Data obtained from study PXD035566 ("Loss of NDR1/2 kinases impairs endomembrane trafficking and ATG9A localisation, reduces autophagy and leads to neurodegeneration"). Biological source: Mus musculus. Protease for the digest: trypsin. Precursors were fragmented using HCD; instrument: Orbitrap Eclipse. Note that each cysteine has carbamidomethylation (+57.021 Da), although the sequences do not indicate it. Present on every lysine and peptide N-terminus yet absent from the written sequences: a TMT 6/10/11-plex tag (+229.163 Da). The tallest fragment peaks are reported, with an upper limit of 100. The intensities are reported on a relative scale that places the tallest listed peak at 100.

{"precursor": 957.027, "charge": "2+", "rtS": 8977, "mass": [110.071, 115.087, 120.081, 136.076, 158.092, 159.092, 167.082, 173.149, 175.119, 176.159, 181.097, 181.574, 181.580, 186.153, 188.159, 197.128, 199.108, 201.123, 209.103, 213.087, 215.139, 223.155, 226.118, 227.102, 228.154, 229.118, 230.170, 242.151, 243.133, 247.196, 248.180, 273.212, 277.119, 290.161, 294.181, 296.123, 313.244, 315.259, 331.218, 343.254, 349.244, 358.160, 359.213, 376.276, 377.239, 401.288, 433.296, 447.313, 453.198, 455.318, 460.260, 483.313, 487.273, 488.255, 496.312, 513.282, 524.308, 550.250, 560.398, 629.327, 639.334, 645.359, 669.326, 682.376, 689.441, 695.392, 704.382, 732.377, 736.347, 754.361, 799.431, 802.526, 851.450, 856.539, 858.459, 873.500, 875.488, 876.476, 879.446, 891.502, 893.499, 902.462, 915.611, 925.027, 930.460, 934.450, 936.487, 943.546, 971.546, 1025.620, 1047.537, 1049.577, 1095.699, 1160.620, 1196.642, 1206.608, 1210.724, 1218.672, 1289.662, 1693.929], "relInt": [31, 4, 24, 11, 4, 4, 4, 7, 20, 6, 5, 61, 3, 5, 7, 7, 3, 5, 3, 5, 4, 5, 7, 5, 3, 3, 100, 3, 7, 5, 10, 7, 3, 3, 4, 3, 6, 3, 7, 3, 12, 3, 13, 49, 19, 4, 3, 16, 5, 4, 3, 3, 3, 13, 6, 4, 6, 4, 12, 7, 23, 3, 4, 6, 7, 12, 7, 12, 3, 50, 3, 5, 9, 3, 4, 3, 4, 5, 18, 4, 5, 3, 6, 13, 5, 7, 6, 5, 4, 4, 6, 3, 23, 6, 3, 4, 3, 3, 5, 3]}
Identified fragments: 230.170: intact tag; 754.361: b4; 376.276: y1; 120.081: imm. F; 639.334: b3; 1095.699: y8-CH4SO; 377.239: b1; 447.313: y2; 925.027: p-CH4SO^2; 349.244: a1; 560.398: y3; 934.450: b6-CH4SO; 689.441: y4; 1047.537: b7-CH4SO; 524.308: b2; 496.312: a2; 915.611: y6; 1160.620: b8-CH4SO; 802.526: y5; 1289.662: b9-CH4SO; 1206.608: b8-H2O; 736.347: b4-H2O; 1210.724: y9-CH4SO
Rank 1: FFDDPM[Oxidation]LLELAK
ID confidence: secure, 99%
Alternative assignments: none found
PTMs: oxidation on M6 | Molecular formula: C84[13C]8H143N15[15N]2O24S | Calculated mass: 1912.0422 Da | Explained intensity: 45% | Backbone bonds with an ion: 10 of 11 | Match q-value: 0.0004 | Source protein: 116 kDa U5 small nuclear ribonucleoprotein component (Eftud2, O08810) | Location: 951-962 | Measured neutral mass: 1912.039 Da | Order taken from the database: P5-M6